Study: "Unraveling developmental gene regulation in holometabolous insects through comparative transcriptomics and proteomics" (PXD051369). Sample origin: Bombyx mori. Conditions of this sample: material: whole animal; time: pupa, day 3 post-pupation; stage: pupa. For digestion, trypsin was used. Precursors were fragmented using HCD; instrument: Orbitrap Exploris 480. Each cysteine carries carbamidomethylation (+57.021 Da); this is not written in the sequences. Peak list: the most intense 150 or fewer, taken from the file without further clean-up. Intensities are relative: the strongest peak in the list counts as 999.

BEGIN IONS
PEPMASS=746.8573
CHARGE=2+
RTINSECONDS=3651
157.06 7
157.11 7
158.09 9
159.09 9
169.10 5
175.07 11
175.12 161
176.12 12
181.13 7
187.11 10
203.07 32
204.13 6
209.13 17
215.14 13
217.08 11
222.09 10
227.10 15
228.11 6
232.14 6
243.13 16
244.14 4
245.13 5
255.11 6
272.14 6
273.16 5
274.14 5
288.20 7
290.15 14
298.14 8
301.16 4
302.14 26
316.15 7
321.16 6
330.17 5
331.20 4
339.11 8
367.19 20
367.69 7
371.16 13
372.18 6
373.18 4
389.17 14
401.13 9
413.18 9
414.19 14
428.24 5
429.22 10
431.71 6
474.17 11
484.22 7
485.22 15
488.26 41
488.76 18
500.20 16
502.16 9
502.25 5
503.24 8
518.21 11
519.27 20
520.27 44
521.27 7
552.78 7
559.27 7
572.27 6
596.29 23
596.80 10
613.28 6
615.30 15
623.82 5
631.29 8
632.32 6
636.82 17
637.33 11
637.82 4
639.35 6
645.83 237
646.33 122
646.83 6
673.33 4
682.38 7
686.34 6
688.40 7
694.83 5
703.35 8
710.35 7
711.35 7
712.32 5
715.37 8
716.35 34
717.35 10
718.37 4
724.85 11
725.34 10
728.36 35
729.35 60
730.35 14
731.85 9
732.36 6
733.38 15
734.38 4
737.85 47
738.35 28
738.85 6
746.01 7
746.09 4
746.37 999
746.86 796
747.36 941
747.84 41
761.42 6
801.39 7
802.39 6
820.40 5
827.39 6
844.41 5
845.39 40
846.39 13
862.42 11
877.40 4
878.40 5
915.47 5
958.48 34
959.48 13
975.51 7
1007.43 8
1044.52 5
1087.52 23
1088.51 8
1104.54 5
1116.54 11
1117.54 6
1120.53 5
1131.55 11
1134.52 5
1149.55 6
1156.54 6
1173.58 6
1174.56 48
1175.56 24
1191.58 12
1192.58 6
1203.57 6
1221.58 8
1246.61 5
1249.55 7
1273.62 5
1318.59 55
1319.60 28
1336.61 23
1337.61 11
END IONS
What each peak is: 175.12 [y1], 290.15 [y2], 733.38 [y5], 862.42 [y6], 431.71 [y6 2+], 488.26 [y7 2+], 1104.54 [y8], 552.78 [y8 2+], 1191.58 [y9], 596.29 [y9 2+], 645.83 [y10 2+], 703.35 [y11 2+], 203.07 [b2], 302.14 [b3], 389.17 [b4], 518.21 [b5], 631.29 [b6], 1203.57 [b10], 1318.59 [b11], 157.11 [y1-H2O], 158.09 [y1-NH3], 272.14 [y2-H2O], 428.24 [y3-H2O], 429.22 [y3-NH3], 615.30 [y4-NH3], 715.37 [y5-H2O], 716.35 [y5-NH3], 844.41 [y6-H2O], 845.39 [y6-NH3], 958.48 [y7-NH3], 1087.52 [y8-NH3], 1173.58 [y9-H2O], 1174.56 [y9-NH3], 1273.62 [y10-NH3], 636.82 [y10-H2O 2+], 694.83 [y11-NH3 2+], 371.16 [b4-H2O], 500.20 [b5-H2O], 613.28 [b6-H2O], 175.07 [a2], 274.14 [a3], 737.85 [p-H2O 2+], 746.86 [p 2+], 169.10 [int(VS-H2O)], 187.11 [int(VS)], 215.14 [int(EL-CO)], 217.08 [int(SE)], 243.13 [int(EL)], 298.14 [int(VSE-H2O)], 316.15 [int(VSE)], 330.17 [int(SEL)], 372.18 [int(ELE)], 159.09 [immonium W], 176.12 [y1 iso1], 244.14 [int(EL) iso1], 488.76 [y7 2+ iso1], 596.80 [y9 2+ iso1], 637.33 [y10-H2O 2+ iso1], 637.82 [y10-H2O 2+ iso2], 646.33 [y10 2+ iso1], 646.83 [y10 2+ iso2], 717.35 [y5-NH3 iso1], 738.35 [p-H2O 2+ iso1], 738.85 [p-H2O 2+ iso2], 747.36 [p 2+ iso1], 846.39 [y6-NH3 iso1], 959.48 [y7-NH3 iso1], 1175.56 [y9-NH3 iso1], 1192.58 [y9 iso1], 1319.60 [b11 iso1]
Ranked matches:
1) SDVSELETWRDR (0.99)
Elemental formula: C62H97N19O24; Mass error: +3.1 ppm; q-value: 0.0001; Residues the ladder does not order: T8-R10